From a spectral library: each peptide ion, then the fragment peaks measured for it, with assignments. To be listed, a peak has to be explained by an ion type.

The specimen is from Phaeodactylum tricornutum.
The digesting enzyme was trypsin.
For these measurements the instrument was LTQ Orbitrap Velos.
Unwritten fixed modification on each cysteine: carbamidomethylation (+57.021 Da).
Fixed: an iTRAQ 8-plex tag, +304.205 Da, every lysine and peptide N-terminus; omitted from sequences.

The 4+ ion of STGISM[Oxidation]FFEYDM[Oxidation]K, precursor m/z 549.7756
136.076   42 [Imm-Y]
267.680   16 [y2-CH4SO 2+]
299.676   16 [y2 2+]
305.209   33 [intact tag]
325.192   9 [y3-CH4SO 2+]
357.191   9 [y3 2+]
382.140   18 [internal SM[Oxidation]F]
392.241   10 [b1]
451.314   100 [y1]
493.285   10 [b2]
532.299   15 [b3-H2O]
576.769   7 [y6 2+]
598.347   23 [y2]
635.401   17 [a4]
663.394   40 [b4]
713.375   22 [y3]
750.426   18 [b5]
876.438   19 [y4]
897.463   20 [b6]
1005.485   12 [y5]
1044.536   20 [b7]
1152.546   9 [y6]
Match confidence: 99%